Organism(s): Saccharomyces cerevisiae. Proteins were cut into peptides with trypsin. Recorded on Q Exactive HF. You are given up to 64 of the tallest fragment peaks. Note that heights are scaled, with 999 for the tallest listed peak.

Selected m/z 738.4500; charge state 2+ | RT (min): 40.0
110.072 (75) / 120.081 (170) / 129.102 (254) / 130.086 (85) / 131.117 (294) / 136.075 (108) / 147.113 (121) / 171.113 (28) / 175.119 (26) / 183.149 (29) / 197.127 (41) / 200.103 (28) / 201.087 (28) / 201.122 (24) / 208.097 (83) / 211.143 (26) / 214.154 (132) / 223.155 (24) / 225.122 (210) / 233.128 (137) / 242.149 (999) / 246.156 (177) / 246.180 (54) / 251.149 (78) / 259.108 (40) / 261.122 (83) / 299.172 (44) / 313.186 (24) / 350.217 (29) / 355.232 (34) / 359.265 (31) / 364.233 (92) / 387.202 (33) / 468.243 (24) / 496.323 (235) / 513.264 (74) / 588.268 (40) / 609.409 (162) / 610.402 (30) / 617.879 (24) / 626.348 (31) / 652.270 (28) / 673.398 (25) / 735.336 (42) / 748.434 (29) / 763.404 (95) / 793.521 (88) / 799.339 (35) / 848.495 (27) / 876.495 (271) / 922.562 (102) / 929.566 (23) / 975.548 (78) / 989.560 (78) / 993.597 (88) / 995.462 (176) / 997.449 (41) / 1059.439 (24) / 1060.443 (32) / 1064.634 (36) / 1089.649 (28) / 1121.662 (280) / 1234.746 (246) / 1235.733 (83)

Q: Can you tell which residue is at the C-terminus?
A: Residue: lysine (K).

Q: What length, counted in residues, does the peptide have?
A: Length: 14 residues.

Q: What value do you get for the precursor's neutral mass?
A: The expression (m/z − 1.00728) × 2 evaluates to 1474.885 Da.

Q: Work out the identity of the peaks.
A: 242.149 b2, 1121.662 y11, 129.102 y1-H2O, 1234.746 y12, 496.323 y4, 225.122 b2-NH3, 609.409 y5, 214.154 a2, 147.113 y1, 922.562 y8, 364.233 internal ILH, 993.597 y9, 793.521 y7, 130.086 y1-NH3, 251.149 internal LH, 110.072 H immonium, 246.180 y2, 299.172 internal QIG, 1064.634 y10, 355.232 b3, 359.265 y3, 350.217 internal HLV, 201.087 internal AE, 200.103 internal GAA, 171.113 internal IG, 673.398 y13-NH3++, 223.155 internal LH-CO, 313.186 internal IGAA, 617.879 y12++

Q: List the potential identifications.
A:
* IQIGAAEAILHLVK (0.99)

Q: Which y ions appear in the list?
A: y1, y2, y3, y4, y5, y7, y8, y9, y10, y11 and y12.

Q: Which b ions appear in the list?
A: b2 and b3.

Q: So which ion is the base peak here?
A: Ion b2 is the peak at m/z 242.149: the first 2 residues (IQ), charge 1+.